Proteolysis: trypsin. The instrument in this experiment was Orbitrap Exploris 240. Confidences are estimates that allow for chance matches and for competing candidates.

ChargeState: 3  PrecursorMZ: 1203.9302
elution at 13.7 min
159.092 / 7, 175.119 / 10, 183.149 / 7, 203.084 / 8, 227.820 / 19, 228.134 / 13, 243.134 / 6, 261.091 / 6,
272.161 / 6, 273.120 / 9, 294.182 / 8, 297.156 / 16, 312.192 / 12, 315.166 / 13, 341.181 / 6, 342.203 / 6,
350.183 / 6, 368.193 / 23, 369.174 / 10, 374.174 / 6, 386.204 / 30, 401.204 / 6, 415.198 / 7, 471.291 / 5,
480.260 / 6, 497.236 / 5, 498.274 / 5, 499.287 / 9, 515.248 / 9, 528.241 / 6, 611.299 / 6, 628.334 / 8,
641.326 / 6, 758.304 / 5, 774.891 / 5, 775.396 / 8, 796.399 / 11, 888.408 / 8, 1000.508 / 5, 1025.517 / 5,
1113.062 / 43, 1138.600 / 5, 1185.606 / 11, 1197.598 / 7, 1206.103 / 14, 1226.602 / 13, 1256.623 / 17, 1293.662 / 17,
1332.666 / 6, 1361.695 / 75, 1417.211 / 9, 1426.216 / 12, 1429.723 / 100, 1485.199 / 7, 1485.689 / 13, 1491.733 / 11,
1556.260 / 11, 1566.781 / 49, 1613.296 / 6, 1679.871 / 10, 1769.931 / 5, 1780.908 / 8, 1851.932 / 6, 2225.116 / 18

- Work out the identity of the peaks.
  175.119,y1 +R
1185.606,y10
1332.666,y11 +F
1429.723,y12 +P
1566.781,y13 +H
1679.871,y14 +I
1780.908,y15 +T
2225.116,y19
1113.062,y19(2+)
1206.103,y20(2+) +W
1256.623,y21(2+) +T
1361.695,y23(2+) +PI
1426.216,y24(2+) +E
1491.733,y25(2+) +M
1556.260,y26(2+) +E
228.134,b2 +LN
315.166,b3 +S
386.204,b4 +A
499.287,b5 +I
628.334,b6 +E
888.408,b8 +ME
774.891,y13-18(2+)
1197.598,y20-17(2+)
1417.211,y24-18(2+)
297.156,b3-18
368.193,b4-18
369.174,b4-17
611.299,b6-17
471.291,a5
243.134,int(IE)
261.091,int(EM)
272.161,int(SAI)
273.120,int(NSA)
294.182,int(PIT-18)
312.192,int(PIT)
374.174,int(IEM)
401.204,int(SAIE)
498.274,int(PITW)
159.092,imm(W)
775.396,y13-18(2+) isotope

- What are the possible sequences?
  LNSAIEMEPITWPEFATIHPFAPIEQTQGWR
Confidence: very strong, 99%
Runners-up: none close

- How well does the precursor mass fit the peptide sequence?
  The theoretical value, m/z 1203.9327, yields a relative error of -2.1 ppm.

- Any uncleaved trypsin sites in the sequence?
  No missed sites.

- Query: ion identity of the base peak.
  The identity of the m/z 1429.723 peak is y12: the last 12 residues (PFAPIEQTQGWR), charge 1+.